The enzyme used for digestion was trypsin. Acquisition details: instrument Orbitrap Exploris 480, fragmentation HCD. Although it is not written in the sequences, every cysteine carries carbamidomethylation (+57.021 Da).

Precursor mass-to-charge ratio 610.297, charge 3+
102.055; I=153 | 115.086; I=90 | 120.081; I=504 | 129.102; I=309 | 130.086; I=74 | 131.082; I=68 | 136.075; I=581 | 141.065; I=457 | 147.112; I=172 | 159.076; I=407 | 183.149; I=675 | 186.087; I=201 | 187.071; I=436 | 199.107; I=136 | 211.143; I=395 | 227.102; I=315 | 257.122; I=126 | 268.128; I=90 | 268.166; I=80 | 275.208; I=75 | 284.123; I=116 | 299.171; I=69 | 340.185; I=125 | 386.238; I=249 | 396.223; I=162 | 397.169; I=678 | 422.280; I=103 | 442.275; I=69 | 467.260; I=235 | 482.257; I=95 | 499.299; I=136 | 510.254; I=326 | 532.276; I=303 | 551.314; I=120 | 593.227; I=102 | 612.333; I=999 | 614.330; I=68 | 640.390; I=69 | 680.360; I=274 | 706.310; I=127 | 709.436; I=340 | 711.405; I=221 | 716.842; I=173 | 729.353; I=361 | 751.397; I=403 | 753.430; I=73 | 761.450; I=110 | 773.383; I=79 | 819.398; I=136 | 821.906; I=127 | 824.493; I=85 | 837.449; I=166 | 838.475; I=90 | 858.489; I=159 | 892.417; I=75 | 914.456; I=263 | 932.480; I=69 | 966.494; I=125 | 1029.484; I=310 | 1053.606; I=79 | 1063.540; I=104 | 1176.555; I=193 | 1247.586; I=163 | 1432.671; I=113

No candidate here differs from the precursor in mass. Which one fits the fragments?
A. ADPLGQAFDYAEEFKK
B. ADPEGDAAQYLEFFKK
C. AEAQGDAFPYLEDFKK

Choice A, ADPLGQAFDYAEEFKK.

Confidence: high, 99%
Assignments: Imm-E at 102.055, Imm-F at 120.081, y1-H2O at 129.102, y1-NH3 at 130.086, Imm-Y at 136.075, y1 at 147.112, a2 at 159.076, b2 at 187.071, int. GQA at 257.122, int. PLG at 268.166, y2 at 275.208, b3 at 284.123, int. LGQ at 299.171, int. PLGQ at 396.223, y3 at 422.280, int. PLGQA at 467.260, y4 at 551.314, int. PLGQAF at 614.330, y5 at 680.360, y12(2+) at 716.842, y6 at 751.397, y13(2+) at 773.383, y14(2+) at 821.906, y7 at 914.456, y8 at 1029.484, y9 at 1176.555, y10 at 1247.586, y12 at 1432.671
Apparently also in the isolation window: NPDEHIILPEIISKEPLGPAVR [z=4] - y4 at 442.275, y5 at 499.299, b5 at 593.227, b6 at 706.310, y7 at 709.436, b7 at 819.398, y8 at 838.475, b8 at 932.480, y10 at 1053.606